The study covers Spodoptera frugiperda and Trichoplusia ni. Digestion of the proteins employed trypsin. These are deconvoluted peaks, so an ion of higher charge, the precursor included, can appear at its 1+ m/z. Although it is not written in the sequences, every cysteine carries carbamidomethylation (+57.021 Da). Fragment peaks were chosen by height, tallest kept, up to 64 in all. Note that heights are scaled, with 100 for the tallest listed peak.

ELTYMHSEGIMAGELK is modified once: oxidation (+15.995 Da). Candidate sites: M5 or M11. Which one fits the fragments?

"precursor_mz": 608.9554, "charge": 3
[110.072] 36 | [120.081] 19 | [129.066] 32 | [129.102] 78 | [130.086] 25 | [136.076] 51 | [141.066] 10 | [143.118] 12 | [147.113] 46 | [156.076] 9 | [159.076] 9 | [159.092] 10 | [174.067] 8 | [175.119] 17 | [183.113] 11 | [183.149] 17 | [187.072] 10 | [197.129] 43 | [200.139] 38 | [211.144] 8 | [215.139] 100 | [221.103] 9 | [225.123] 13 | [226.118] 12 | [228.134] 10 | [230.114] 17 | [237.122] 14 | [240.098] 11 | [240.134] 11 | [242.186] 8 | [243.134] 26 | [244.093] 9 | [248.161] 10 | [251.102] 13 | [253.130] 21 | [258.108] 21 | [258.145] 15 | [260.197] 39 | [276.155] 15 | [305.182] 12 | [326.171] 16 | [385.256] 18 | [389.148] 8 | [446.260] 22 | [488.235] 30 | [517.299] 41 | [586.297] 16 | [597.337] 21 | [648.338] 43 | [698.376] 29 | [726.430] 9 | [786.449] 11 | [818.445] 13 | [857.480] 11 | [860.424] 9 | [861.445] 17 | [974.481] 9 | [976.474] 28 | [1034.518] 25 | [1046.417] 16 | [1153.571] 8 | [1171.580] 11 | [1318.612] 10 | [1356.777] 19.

Answer: M5 (ELTYM[+15.9949]HSEGIMAGELK). y_11^2 at 586.297, y_6 at 648.338 and y_10 at 1034.518: consistent with M5, not with M11.

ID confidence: 99%
Interpreted peaks:
| m/z | ion |
|---|---|
| 147.113 | y_1 |
| 260.197 | y_2 |
| 446.260 | y_4 |
| 517.299 | y_5 |
| 648.338 | y_6 |
| 818.445 | y_8 |
| 1034.518 | y_10 |
| 1171.580 | y_11 |
| 586.297 | y_11^2 |
| 1318.612 | y_12 |
| 243.134 | b_2 |
| 129.102 | y_1-H2O |
| 130.086 | y_1-NH3 |
| 242.186 | y_2-H2O |
| 1153.571 | y_11-H2O |
| 225.123 | b_2-H2O |
| 326.171 | b_3-H2O |
| 1046.417 | b_9-H2O |
| 215.139 | a_2 |
| 129.066 | internal AG |
| 159.076 | internal EG-CO |
| 187.072 | internal EG |
| 240.098 | internal AGE-H2O |
| 258.108 | internal AGE |
| 389.148 | internal MAGE |
| 110.072 | H immonium |
| 136.076 | Y immonium |